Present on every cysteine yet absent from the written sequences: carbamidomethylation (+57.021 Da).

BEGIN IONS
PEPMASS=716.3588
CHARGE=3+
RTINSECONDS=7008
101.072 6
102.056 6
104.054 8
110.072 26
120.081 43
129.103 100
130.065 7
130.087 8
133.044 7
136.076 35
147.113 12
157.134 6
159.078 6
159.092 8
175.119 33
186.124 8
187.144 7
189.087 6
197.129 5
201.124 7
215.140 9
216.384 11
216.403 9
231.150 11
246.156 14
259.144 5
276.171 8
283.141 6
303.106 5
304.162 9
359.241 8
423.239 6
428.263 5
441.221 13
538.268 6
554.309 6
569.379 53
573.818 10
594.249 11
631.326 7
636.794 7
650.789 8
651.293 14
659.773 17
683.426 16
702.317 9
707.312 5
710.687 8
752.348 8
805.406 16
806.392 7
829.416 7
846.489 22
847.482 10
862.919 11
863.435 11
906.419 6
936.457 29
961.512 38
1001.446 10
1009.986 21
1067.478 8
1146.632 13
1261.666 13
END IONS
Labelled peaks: 120.08 imm(F), 136.08 imm(Y), 175.12 y1, 186.12 internal GK, 246.16 y2, 259.14 b2-NH3, 276.17 b2, 359.24 y3, 423.24 b3, 538.27 b4, 569.38 y5, 573.82 y10^2, 631.33 y11^2, 651.29 b11^2, 683.43 y6, 710.69 parent-NH3^3, 805.41 y14^2, 846.49 y7, 862.92 y15^2, 936.46 y16^2, 961.51 y8, 1001.45 b8, 1009.99 y17^2, 1146.63 y10, 1261.67 y11
Possible identities:
1. KFFDANYDGKDYNPLLAR (0.99)
PTMs: none; Formula: C99H143N25O29; Mass error: +2.9 ppm; Explained intensity: 51%; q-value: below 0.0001; Protein match: Microtubule-associated protein RP/EB family member 3 (MAPRE3, Q9UPY8); Observed mass: 2146.055 Da

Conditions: The biological source of the sample is Homo sapiens. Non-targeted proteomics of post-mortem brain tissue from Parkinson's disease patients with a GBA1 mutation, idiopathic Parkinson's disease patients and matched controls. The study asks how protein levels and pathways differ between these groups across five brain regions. Sample details: material: brain tissue; clinical group: idiopathic Parkinson's disease. The enzyme used for digestion was trypsin. Acquisition: HCD on Q Exactive HF.